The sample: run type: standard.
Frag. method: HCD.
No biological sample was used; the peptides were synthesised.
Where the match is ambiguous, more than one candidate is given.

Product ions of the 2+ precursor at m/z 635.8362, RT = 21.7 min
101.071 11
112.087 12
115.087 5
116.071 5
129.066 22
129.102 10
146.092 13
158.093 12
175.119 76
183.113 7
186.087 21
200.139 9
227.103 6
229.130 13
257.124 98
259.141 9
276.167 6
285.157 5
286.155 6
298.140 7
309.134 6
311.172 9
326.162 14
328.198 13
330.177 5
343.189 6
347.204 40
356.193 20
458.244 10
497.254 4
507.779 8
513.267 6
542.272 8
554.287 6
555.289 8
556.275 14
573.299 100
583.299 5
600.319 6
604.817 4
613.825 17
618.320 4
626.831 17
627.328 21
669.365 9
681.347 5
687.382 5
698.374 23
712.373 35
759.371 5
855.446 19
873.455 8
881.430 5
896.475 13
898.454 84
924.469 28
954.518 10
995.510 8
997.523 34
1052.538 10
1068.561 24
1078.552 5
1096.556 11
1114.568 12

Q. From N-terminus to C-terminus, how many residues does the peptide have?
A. The peptide has 11 residues.

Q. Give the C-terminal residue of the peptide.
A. R, that is, arginine.

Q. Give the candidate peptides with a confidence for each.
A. AGQVWRPEATR
Confidence: very high, 99%

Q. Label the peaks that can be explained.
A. 175.119 (y1), 276.167 (y2), 347.204 (y3), 573.299 (y5), 458.244 (y7++), 507.779 (y8++), 600.319 (y10++), 129.066 (b2), 257.124 (b3), 356.193 (b4), 542.272 (b5), 698.374 (b6), 924.469 (b8), 995.510 (b9), 1096.556 (b10), 158.093 (y1-NH3), 259.141 (y2-NH3), 330.177 (y3-NH3), 555.289 (y5-H2O), 556.275 (y5-NH3), 712.373 (y6-NH3), 898.454 (y7-NH3), 997.523 (y8-NH3), 681.347 (b6-NH3), 1078.552 (b10-H2O), 101.071 (a2), 229.130 (a3), 328.198 (a4), 896.475 (a8), 1068.561 (a10), 626.831 (parent-H2O++), 627.328 (parent-NH3++), 186.087 (GQ internal), 227.103 (PE internal), 285.157 (GQV internal), 286.155 (VW internal), 298.140 (PEA internal), 343.189 (WR internal), 112.087 (immonium R-NH3)

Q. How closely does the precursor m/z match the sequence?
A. Using the theoretical m/z of 635.8362, one obtains an error of 0.0 ppm.

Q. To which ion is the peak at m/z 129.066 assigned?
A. The ion b2 accounts for m/z 129.066: the first 2 residues (AG), charge 1+.

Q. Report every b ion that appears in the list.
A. b2, b3, b4, b5, b6, b8, b9 and b10.

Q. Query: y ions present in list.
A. y1, y2, y3, y5, y7, y8 and y10.